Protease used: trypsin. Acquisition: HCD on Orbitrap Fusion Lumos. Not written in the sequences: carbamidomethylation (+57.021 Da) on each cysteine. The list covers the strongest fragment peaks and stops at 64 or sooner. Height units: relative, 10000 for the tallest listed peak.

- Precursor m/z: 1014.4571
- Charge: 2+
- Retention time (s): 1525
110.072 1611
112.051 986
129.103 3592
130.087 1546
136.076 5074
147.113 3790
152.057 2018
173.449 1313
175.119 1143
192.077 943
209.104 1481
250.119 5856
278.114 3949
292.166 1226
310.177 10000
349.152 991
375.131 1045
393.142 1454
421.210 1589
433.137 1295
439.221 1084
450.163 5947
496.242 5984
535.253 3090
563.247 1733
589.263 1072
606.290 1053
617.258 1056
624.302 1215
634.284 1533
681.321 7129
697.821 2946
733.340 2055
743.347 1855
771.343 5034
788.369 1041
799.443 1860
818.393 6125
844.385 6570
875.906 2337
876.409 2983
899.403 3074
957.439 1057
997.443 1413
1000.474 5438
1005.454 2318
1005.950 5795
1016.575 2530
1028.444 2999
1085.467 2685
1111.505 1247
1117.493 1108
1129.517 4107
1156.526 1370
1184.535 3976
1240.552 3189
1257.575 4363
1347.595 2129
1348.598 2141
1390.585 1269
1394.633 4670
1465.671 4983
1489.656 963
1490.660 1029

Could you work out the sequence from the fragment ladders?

The neutral mass is 2026.900 Da for the 2+ precursor at m/z 1014.4571.

Beginning at water plus a proton (19.018), read the y ions from the C-terminus:
y1 147.113: +128.095 = K
y2 310.177: +163.064 = Y
y3 439.221: +129.044 = E
y4 496.242: +57.021 = G
y5 624.302: +128.060 = Q
y6 681.321: +57.019 = G
y7 844.385: +163.064 = Y
y? 1000.474: +156.089 = a mass that would fit R, or G + V
y? 1129.517: +129.043 = E
y? 1257.575: +128.058 = Q
y? 1394.633: +137.058 = H
y? 1465.671: +71.038 = A
Final y -> MH+: 562.24 = residues left unassigned

b series, read from the N-terminus, beginning at a proton (1.007):
b2 278.114: +277.107 = a mass that would fit N + Y
b3 393.142: +115.028 = D
b4 450.163: +57.021 = G
b5 563.247: +113.084 = L/I
b6 634.284: +71.037 = A
b7 771.343: +137.059 = H
b8 899.403: +128.060 = Q
b9 1028.444: +129.041 = E
b10 1085.467: +57.023 = G
b11 1184.535: +99.068 = V
b12 1347.595: +163.060 = Y

Sequence with mass gaps: [277.107 Da]DGLAHQEGVYGQGEYK. Any L could be I.

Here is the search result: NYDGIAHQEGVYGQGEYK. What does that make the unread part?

- NY: calculated 277.106, observed 277.107
Whole peptide: calculated 2026.902 Da, measured 2026.900.

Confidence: 99%
Assigned peaks: 110.07 is immonium H, 129.10 is y1-H2O, 130.09 is y1-NH3, 136.08 is immonium Y, 147.11 is y1, 209.10 is int AH, 250.12 is a2, 278.11 is b2, 292.17 is y2-H2O, 310.18 is y2, 349.15 is int YGQ, 375.13 is b3-H2O, 393.14 is b3, 421.21 is y3-H2O, 433.14 is b4-NH3, 439.22 is y3, 450.16 is b4, 496.24 is y4, 535.25 is a5, 563.25 is b5, 606.29 is y5-H2O, 617.26 is b6-NH3, 624.30 is y5, 634.28 is b6, 681.32 is y6, 697.82 is y12++, 733.34 is y13++, 743.35 is a7, 771.34 is b7, 818.39 is y15++, 844.39 is y7, 875.91 is y16++, 876.41 is y16++ isotope, 899.40 is b8, 957.44 is y17++, 1000.47 is y9, 1005.45 is prec-H2O++, 1005.95 is prec-NH3++, 1028.44 is b9, 1085.47 is b10, 1111.51 is y10-H2O, 1129.52 is y10, 1184.54 is b11, 1240.55 is y11-NH3, 1257.58 is y11, 1347.60 is b12, 1348.60 is b12 isotope, 1394.63 is y12, 1465.67 is y13